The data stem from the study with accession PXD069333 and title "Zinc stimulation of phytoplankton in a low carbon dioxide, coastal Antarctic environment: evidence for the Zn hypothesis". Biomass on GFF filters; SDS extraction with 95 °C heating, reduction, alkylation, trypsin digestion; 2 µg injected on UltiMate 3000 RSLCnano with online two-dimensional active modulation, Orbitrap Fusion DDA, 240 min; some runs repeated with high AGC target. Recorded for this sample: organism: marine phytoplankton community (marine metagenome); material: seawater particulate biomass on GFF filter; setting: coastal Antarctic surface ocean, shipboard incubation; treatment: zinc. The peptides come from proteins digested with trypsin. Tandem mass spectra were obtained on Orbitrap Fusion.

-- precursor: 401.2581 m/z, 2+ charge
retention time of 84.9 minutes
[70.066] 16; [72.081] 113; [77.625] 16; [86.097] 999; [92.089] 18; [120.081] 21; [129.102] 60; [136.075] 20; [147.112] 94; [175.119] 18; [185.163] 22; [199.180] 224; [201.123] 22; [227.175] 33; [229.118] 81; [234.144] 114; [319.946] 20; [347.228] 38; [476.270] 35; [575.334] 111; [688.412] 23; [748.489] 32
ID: not identified
Precursor neutral mass: 800.502 Da